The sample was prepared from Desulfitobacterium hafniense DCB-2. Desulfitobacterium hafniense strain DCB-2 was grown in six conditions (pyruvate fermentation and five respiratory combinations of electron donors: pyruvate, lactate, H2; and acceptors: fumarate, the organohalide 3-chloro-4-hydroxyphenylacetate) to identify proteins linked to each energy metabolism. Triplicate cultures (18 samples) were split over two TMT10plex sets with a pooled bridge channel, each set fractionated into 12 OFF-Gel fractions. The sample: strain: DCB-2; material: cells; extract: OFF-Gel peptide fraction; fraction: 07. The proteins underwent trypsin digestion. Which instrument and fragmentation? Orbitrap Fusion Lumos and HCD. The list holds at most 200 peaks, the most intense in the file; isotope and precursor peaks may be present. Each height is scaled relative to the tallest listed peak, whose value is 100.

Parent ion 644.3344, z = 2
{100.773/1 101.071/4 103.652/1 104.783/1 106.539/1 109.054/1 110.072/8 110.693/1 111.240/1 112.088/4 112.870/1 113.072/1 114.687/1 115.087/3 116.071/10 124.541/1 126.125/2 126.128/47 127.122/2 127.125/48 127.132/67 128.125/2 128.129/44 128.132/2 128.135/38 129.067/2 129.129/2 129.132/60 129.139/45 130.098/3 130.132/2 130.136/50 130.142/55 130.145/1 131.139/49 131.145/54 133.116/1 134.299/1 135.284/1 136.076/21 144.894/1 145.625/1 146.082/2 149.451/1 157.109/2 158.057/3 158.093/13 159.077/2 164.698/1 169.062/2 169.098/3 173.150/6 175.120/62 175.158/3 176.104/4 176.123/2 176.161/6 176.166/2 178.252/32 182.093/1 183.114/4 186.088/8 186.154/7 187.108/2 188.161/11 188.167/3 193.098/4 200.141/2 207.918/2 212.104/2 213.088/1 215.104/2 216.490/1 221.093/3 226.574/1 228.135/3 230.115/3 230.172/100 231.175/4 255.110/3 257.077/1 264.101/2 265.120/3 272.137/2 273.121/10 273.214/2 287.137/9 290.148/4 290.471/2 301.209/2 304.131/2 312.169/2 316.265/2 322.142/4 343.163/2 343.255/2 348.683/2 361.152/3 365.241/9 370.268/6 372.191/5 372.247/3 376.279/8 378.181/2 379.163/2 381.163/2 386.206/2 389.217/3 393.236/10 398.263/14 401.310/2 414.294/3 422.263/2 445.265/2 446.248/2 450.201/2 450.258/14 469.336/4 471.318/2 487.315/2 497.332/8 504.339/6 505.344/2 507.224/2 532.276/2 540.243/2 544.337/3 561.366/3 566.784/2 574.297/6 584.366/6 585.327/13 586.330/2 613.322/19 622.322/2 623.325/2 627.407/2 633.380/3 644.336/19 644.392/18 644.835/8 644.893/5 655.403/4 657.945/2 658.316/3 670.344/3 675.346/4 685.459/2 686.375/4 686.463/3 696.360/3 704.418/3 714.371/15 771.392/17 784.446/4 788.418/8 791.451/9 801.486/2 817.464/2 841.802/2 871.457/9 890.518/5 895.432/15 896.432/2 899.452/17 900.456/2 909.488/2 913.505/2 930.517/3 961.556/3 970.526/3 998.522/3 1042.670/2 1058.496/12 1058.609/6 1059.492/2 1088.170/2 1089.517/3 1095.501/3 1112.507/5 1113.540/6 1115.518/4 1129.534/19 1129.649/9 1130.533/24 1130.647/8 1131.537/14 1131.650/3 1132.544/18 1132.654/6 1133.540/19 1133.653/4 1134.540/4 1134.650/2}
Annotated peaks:
230.172: tag ion
127.132: tag reporter
175.120: y1
129.132: tag reporter
130.142: tag reporter
131.145: tag reporter
130.136: tag reporter
131.139: tag reporter
127.125: tag reporter
126.128: tag reporter
129.139: tag reporter
128.129: tag reporter
128.135: tag reporter
136.076: imm Y
644.336: precursor 2+
613.322: b3
771.392: b5
899.452: b6
895.432: y8
714.371: b4
450.258: b2
158.093: y1-NH3
585.327: a3
393.236: b1
273.121: y2-NH3
871.457: a6
365.241: a1
287.137: int. TGQ
644.835: precursor 2+ M+1
1113.540: b8
574.297: y5
372.191: y3-NH3
290.148: y2
101.071: imm Q
675.346: y6
231.175: tag ion M+1
686.375: a4
322.142: int. GYT
112.088: imm R-NH3
658.316: y6-NH3
998.522: b7
389.217: y3
696.360: b4-H2O
970.526: a7
304.131: int. GYT-H2O
586.330: a3 M+1
896.432: y8 M+1
176.123: y1 M+1
127.122: tag reporter
129.129: tag reporter
450.201: int. YTGQ
272.137: y2-H2O
422.263: a2
126.125: tag reporter
157.109: y1-H2O
379.163: int. GYTG
128.132: tag reporter
386.206: int. TGQV
900.456: b6 M+1
343.163: int. QVD
130.132: tag reporter
128.125: tag reporter
130.145: tag reporter
Candidate: (+229.16)-YGYTGQVDR - firm, 99%
Modifications: a TMT 6/10/11-plex tag on the N-terminus
Molecular formula: C54[13C]4H87N14[15N]O18
Calculated monoisotopic mass: 1286.6458 Da
Precursor mass error: +6.6 ppm
Matched intensity: 65%
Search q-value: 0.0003
Species: Desulfitobacterium hafniense
Neutral mass: 1286.654 Da
Peptide ends: one end was not made by the enzyme